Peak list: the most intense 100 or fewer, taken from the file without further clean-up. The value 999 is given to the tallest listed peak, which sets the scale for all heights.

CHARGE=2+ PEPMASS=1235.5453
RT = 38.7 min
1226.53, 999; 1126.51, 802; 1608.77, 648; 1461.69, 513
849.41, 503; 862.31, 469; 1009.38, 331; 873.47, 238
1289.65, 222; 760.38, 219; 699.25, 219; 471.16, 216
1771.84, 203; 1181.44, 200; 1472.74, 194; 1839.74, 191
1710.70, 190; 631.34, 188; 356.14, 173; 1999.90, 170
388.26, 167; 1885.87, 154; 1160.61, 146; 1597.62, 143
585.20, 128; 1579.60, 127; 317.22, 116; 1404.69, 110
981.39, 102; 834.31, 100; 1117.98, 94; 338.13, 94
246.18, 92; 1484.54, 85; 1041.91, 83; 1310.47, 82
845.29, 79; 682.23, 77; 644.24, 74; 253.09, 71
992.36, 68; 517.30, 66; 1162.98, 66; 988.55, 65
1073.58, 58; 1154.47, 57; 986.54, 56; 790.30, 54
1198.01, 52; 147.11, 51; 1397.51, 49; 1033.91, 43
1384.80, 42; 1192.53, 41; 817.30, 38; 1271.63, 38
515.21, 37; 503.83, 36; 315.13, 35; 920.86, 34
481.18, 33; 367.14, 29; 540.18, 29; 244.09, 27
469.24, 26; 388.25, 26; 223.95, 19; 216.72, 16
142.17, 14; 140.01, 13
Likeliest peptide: SMHDNNYFGDESSIIENEAAVK
ID confidence: secure
Alternative assignments: none
Molecular formula: C104H156N28O40S
Calculated mass: 2469.0754 Da
Mass error: +0.2 ppm
Bond coverage: 20 of 21
Peptide ends: one end was not made by the enzyme
Order not shown by the fragments: S1-M2
Annotation:
y1	147.11
y2	246.18
y3	317.22
y4	388.26
y5	517.30
y6	631.34
y7	760.38
y8	873.47
y9	986.54
y10	1073.58
y11	1160.61
y12	1289.65
y13	1404.69
y14	1461.69
y15	1608.77
y16	1771.84
y17	1885.87
y18	1999.90
y20 2+	1126.51
b3	356.14
b4	471.16
b5	585.20
b6	699.25
b7	862.31
b8	1009.38
b10	1181.44
b11	1310.47
b12	1397.51
b13	1484.54
b14	1597.62
b15	1710.70
b16	1839.74
b18 2+	1041.91
y12-H2O	1271.63
y20-NH3 2+	1117.98
b3-H2O	338.13
b6-NH3	682.23
b7-NH3	845.29
b8-NH3	992.36
b14-H2O	1579.60
b14-H2O 2+	790.30
a7	834.31
a8	981.39
precursor-H2O 2+	1226.53
internal EN	244.09
internal HD	253.09
internal NEA	315.13
internal HDN	367.14
internal HDNN	481.18

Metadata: Species of origin: Arabidopsis thaliana. AP-MS: IgG magnetic bead purification of GSrhino baits, on-bead Trypsin/Lys-C digest. PL-MS: TurboID biotinylation, streptavidin enrichment under denaturing conditions, on-bead digest plus acid elution. Nano-LC on 50 cm µPAC C18 column, Q Exactive DDA top5, positive mode. Experimental condition: strain: PSB-D cell culture; material: cell suspension culture cells. Digestion protease: trypsin. For these measurements the instrument was Q Exactive.